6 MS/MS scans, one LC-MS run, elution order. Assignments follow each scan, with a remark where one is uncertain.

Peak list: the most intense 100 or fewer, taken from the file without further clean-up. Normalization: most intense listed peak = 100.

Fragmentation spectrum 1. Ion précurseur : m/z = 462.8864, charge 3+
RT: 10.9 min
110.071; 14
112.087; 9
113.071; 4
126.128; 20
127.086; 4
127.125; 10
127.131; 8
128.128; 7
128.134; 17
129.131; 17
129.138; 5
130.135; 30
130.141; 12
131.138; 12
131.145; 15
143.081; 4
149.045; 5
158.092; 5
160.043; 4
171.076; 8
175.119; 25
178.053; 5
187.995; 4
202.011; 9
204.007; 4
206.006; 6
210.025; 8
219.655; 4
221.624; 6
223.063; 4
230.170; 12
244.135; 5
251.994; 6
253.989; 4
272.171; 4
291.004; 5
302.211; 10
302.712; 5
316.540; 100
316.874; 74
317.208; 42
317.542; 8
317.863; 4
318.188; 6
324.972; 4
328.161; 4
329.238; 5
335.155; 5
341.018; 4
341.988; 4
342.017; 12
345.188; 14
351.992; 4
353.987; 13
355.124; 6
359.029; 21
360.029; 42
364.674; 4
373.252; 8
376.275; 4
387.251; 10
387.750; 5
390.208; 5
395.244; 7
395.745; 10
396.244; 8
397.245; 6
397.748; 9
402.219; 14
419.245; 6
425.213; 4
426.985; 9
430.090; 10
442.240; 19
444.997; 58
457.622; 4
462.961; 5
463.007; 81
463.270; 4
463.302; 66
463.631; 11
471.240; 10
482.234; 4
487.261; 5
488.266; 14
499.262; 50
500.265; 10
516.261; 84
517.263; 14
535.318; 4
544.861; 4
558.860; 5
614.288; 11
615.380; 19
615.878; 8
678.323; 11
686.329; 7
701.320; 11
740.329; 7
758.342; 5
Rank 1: (+229.16)-DGNP(+15.99)GSDGPP(+15.99)GR (75%); else other (25%)
Matched peaks: y1 (175.12), y3 (345.19), y4 (442.24), y4^2 (221.62), y5 (499.26), y6 (614.29), y7 (701.32), y8 (758.34), b2 (402.22), b3 (516.26), b5 (686.33), y1-17 (158.09), y3-17 (328.16), y4-17 (425.21), y5-17 (482.23), y8-18 (740.33), a3 (488.27), R-17 immonium (112.09), whole tag (230.17), tag reporter (126.13), tag reporter (127.13), tag reporter (127.13), tag reporter (128.13), tag reporter (128.13), tag reporter (129.13), tag reporter (129.14), tag reporter (130.14), tag reporter (130.14), tag reporter (131.14), tag reporter (131.15), y5 iso1 (500.27), b3 iso1 (517.26)

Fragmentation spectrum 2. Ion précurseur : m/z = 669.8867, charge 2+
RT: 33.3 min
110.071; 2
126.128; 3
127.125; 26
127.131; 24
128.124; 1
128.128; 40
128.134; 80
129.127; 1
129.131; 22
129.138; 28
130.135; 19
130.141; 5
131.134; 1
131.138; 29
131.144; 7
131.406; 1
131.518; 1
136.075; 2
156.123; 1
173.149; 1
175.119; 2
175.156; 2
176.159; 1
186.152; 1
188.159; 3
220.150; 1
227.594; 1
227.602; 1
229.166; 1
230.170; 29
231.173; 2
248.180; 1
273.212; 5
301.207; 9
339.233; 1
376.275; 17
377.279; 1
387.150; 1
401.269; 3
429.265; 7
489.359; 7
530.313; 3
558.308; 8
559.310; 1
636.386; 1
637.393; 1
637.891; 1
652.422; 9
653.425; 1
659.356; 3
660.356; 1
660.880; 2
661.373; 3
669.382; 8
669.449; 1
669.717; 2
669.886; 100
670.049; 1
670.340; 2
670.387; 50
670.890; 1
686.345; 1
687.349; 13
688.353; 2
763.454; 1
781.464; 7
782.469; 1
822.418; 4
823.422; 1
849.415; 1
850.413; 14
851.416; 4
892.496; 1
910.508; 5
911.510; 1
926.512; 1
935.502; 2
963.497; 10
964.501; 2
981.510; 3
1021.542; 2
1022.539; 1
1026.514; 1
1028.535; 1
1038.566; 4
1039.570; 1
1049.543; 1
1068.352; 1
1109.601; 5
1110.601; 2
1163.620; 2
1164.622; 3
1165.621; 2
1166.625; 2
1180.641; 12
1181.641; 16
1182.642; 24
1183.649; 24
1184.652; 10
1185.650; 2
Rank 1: (+229.16)-AQEEYIK(+229.16) (99%)
Matched peaks: y1 (376.28), y2 (489.36), y3 (652.42), y4 (781.46), y5 (910.51), y6 (1038.57), b1 (301.21), b2 (429.27), b3 (558.31), b4 (687.35), b5 (850.41), b6 (963.50), y4-18 (763.45), y5-18 (892.50), y6-17 (1021.54), a1 (273.21), a2 (401.27), a3 (530.31), a4 (659.36), a5 (822.42), a6 (935.50), p-18^2 (660.88), p-17^2 (661.37), p^2 (669.89), internal-QEE (387.15), Y immonium (136.08), whole tag (230.17), tag reporter (126.13), tag reporter (127.13), tag reporter (127.13), tag reporter (128.12), tag reporter (128.13), tag reporter (128.13), tag reporter (129.13), tag reporter (129.13), tag reporter (129.14), tag reporter (130.14), tag reporter (130.14), tag reporter (131.13), tag reporter (131.14), tag reporter (131.14), whole tag iso1 (231.17), y1 iso1 (377.28), b3 iso1 (559.31), y3 iso1 (653.43), a4 iso1 (660.36), p^2 iso1 (670.39), p^2 iso2 (670.89), b4 iso1 (688.35), y4 iso1 (782.47), a5 iso1 (823.42), b5 iso1 (851.42), y5 iso1 (911.51), b6 iso1 (964.50), y6-17 iso1 (1022.54), y6 iso1 (1039.57)

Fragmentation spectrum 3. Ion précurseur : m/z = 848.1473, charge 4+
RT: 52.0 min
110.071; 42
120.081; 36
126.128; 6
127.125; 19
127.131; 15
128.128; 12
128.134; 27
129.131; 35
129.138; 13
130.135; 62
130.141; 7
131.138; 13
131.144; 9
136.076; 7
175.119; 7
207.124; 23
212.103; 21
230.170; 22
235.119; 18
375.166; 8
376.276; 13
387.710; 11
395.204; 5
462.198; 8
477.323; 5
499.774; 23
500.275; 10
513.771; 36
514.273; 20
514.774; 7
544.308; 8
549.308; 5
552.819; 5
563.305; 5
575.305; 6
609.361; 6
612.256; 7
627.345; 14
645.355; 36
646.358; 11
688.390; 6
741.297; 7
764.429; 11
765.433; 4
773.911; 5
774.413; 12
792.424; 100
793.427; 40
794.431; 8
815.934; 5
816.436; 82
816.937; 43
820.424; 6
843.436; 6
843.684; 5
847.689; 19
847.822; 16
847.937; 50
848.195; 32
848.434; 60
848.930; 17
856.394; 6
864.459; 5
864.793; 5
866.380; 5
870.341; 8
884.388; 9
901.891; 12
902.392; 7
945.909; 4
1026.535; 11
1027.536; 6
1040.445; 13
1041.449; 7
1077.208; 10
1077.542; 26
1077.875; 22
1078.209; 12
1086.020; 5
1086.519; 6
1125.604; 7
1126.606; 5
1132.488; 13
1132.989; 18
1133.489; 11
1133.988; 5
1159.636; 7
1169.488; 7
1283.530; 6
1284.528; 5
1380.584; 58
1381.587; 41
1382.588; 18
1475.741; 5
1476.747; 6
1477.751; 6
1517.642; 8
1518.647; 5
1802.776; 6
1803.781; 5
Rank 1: (+229.16)-WGATFPHVPNYSPSTHPNEGLEENYC(+57.02)R via the M+1 peak (99%)
Matched peaks: y1 (175.12), y4 (612.26), y5 (741.30), y6 (870.34), y8 (1040.45), y9 (1169.49), y10 (1283.53), y11 (1380.58), y12 (1517.64), y15 (1802.78), y15^2 (901.89), y19^2 (1132.49), y22^3 (866.38), b3 (544.31), b4 (645.36), b5 (792.42), b7 (1026.54), b7^2 (513.77), b8 (1125.60), b8^2 (563.31), b4-18 (627.35), b5-18 (774.41), a5 (764.43), internal-PH-28 (207.12), internal-PN (212.10), internal-PH (235.12), internal-PNY (375.17), internal-PNYS (462.20), H immonium (110.07), F immonium (120.08), Y immonium (136.08), whole tag (230.17), tag reporter (126.13), tag reporter (127.13), tag reporter (127.13), tag reporter (128.13), tag reporter (128.13), tag reporter (129.13), tag reporter (129.14), tag reporter (130.14), tag reporter (130.14), tag reporter (131.14), tag reporter (131.14), b7^2 iso1 (514.27), b7^2 iso2 (514.77), b4 iso1 (646.36), a5 iso1 (765.43), b5 iso1 (793.43), b5 iso2 (794.43), y15^2 iso1 (902.39), b7 iso1 (1027.54), y8 iso1 (1041.45), b8 iso1 (1126.61), y19^2 iso1 (1132.99), y19^2 iso2 (1133.49), y19^2 iso3 (1133.99), y10 iso1 (1284.53), y11 iso1 (1381.59), y11 iso2 (1382.59), y12 iso1 (1518.65), y15 iso1 (1803.78)

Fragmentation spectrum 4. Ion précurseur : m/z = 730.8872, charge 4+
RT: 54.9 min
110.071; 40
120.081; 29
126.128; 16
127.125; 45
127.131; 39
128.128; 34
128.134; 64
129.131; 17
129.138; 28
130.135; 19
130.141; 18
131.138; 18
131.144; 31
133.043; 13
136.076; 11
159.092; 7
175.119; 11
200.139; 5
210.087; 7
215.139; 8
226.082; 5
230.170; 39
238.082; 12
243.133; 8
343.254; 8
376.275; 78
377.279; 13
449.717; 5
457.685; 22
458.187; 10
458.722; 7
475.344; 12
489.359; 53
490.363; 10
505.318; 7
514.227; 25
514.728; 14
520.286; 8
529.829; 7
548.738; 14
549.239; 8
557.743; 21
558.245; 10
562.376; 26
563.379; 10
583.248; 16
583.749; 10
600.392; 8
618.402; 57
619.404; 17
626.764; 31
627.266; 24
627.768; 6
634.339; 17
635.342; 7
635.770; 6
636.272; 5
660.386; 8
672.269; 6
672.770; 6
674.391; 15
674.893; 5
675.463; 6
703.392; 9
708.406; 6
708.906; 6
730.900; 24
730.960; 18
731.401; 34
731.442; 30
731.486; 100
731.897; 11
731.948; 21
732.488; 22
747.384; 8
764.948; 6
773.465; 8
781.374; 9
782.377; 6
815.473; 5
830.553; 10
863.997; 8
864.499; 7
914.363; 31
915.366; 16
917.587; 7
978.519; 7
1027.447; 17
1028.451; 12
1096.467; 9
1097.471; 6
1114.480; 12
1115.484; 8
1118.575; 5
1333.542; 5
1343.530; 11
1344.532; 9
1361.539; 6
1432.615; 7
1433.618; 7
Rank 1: NLAHQHQSMFPTLEIDVEGQLK(+229.16)R (90%)
Matched peaks: y1 (175.12), y7^2 (529.83), y10^2 (708.41), y11^2 (764.95), y12^2 (815.47), y13^2 (864.00), b8^2 (458.72), b8-18^2 (449.72), a2 (200.14), H immonium (110.07), F immonium (120.08), whole tag (230.17), tag reporter (126.13), tag reporter (127.13), tag reporter (127.13), tag reporter (128.13), tag reporter (128.13), tag reporter (129.13), tag reporter (129.14), tag reporter (130.14), tag reporter (130.14), tag reporter (131.14), tag reporter (131.14), y10^2 iso1 (708.91), y13^2 iso1 (864.50)

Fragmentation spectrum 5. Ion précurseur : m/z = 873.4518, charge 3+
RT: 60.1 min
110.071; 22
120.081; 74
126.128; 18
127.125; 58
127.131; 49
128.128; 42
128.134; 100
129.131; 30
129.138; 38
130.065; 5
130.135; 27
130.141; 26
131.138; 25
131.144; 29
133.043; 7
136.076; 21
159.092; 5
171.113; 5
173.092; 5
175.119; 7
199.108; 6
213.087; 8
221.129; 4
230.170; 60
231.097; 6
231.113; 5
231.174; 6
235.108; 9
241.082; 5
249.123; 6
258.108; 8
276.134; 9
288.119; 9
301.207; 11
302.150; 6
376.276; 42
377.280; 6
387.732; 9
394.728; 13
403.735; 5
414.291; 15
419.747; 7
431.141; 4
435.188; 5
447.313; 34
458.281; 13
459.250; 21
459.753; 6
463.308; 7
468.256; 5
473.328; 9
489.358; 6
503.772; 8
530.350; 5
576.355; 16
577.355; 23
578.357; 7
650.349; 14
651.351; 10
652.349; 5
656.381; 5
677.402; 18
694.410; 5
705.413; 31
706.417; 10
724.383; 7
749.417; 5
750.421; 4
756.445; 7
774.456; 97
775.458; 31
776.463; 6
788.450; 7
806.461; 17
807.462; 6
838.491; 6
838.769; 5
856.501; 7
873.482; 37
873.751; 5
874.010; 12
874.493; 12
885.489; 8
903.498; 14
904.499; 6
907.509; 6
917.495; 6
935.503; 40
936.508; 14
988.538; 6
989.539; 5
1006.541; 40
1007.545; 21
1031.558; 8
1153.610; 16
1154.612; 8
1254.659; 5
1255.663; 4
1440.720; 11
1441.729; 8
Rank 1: (+229.16)-ALYQTEAFTADFQQ(+0.98)PTEAK(+229.16) (99%)
Matched peaks: y1 (376.28), y2 (447.31), y3 (576.36), y4 (677.40), y5 (774.46), y5^2 (387.73), y6 (903.50), y7 (1031.56), b1 (301.21), b2 (414.29), b3 (577.36), b4 (705.41), b5 (806.46), b6 (935.50), b7 (1006.54), b8 (1153.61), b9 (1254.66), b11 (1440.72), y5-18 (756.45), y6-18 (885.49), b5-18 (788.45), b6-18 (917.50), b7-18 (988.54), a6 (907.51), internal-PT-28 (171.11), internal-TA (173.09), internal-PT (199.11), internal-TE-18 (213.09), internal-FT-28 (221.13), internal-TE (231.10), internal-FT-18 (231.11), internal-FT (249.12), internal-QQ(+0.98) (258.11), internal-FQ (276.13), internal-TAD (288.12), internal-FTAD (435.19), F immonium (120.08), Y immonium (136.08), whole tag (230.17), tag reporter (126.13), tag reporter (127.13), tag reporter (127.13), tag reporter (128.13), tag reporter (128.13), tag reporter (129.13), tag reporter (129.14), tag reporter (130.14), tag reporter (130.14), tag reporter (131.14), tag reporter (131.14), whole tag iso1 (231.17), y1 iso1 (377.28), b3 iso1 (578.36), b4 iso1 (706.42), y5 iso1 (775.46), y5 iso2 (776.46), b5 iso1 (807.46), y6 iso1 (904.50), b6 iso1 (936.51), b7-18 iso1 (989.54), b7 iso1 (1007.55), b8 iso1 (1154.61), b9 iso1 (1255.66), b11 iso1 (1441.73)

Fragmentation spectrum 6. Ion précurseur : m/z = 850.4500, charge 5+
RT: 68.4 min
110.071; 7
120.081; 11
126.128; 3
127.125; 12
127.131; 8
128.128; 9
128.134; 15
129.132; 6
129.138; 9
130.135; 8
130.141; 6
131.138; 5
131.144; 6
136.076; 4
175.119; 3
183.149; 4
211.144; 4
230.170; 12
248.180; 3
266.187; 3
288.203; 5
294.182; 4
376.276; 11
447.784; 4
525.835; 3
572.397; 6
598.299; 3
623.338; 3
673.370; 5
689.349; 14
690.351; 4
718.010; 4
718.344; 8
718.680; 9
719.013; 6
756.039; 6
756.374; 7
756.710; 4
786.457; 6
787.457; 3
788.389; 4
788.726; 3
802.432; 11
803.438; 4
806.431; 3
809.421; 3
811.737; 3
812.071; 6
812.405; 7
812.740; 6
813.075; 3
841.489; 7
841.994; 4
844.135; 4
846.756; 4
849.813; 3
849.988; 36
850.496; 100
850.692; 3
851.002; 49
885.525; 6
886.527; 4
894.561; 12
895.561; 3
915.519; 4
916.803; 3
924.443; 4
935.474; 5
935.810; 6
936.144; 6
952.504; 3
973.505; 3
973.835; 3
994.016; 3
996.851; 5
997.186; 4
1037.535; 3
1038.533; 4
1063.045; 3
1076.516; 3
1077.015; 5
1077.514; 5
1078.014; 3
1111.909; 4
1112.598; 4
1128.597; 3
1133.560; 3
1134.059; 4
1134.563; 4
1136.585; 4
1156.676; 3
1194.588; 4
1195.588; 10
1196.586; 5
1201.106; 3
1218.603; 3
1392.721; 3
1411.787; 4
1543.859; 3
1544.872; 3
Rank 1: (+229.16)-GMGVDIISGSLALGPIHEFHSDEFSETEK(+229.16)EVTK(+229.16) via the M+1 peak (90%)
Matched peaks: y1 (376.28), y13^2 (994.02), y20^3 (935.47), y22^3 (996.85), b5 (689.35), b6 (802.43), b7 (915.52), b10-18 (1128.60), H immonium (110.07), F immonium (120.08), whole tag (230.17), tag reporter (126.13), tag reporter (127.13), tag reporter (127.13), tag reporter (128.13), tag reporter (128.13), tag reporter (129.13), tag reporter (129.14), tag reporter (130.14), tag reporter (130.14), tag reporter (131.14), tag reporter (131.14), b5 iso1 (690.35), b6 iso1 (803.44), y20^3 iso1 (935.81), y20^3 iso2 (936.14), y22^3 iso1 (997.19)

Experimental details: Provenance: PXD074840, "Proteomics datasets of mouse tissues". Species sampled: Mus musculus. Tissue-resolved proteome and N-glycoproteome atlas of adult male and female C57BL/6N mice across many tissues. Each tissue was analysed as a TMT 11-plex set of five males and five females plus a pooled reference. Recorded for this sample: strain: C57BL/6N; sex: male and female mixed in TMT set. The protease here was trypsin. Instrument used: Orbitrap Exploris 240. Fragmentation used: HCD.